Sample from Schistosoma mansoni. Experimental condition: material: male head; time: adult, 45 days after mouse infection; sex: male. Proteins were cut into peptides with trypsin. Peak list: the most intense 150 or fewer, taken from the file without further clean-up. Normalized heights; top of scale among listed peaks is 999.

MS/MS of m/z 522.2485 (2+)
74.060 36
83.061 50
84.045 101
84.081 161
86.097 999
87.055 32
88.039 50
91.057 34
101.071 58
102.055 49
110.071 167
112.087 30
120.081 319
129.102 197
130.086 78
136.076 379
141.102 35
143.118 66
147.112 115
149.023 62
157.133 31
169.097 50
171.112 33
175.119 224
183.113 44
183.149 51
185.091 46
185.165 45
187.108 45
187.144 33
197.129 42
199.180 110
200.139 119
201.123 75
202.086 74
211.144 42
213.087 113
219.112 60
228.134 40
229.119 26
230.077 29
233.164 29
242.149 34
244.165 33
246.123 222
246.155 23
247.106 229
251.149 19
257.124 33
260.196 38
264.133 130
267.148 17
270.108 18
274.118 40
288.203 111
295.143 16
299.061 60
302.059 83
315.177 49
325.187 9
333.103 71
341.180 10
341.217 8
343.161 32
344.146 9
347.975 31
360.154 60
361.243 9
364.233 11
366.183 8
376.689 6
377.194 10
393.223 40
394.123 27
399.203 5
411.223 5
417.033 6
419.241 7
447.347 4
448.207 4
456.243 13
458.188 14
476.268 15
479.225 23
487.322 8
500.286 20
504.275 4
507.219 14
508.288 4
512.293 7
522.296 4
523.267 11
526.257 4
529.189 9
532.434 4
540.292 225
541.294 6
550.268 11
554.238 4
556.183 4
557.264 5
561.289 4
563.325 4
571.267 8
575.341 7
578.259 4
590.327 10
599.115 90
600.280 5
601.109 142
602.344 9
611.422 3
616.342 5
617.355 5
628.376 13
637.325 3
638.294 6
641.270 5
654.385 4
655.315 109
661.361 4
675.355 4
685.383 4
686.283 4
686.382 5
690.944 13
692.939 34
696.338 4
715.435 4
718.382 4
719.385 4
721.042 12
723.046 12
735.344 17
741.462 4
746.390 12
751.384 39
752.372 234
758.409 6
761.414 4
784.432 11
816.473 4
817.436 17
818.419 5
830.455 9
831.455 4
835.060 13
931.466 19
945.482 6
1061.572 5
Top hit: QYPDFFAR - 99%
Mods: none; Explained intensity: 29%; Source protein: NADH dehydrogenase [ubiquinone] 1 beta subcomplex subunit 9 (G4VNA0); Protein positions: 117-124; Protein's organism: Schistosoma mansoni
Assigned peaks:
y1: 175.119
y2: 246.155
y3: 393.223
y4: 540.292
y5: 655.315
y6: 752.372
y6 2+: 376.689
y5-NH3: 638.294
y6-NH3: 735.344
b2-H2O: 274.118
a1: 101.071
a2: 264.133
int PDF: 360.154
int FFA: 366.183
int PDFF: 507.219
int PDFFA: 578.259
imm(Q-NH3): 84.045
imm(D): 88.039
imm(R-NH3): 112.087
imm(F): 120.081
imm(Y): 136.076
y4 isotope: 541.294
Probably mixed in: VDDIDNLLK (2+), giving y1 147.112, y2 260.196, y4 487.322, y6 715.435, y7 830.455, y8 945.482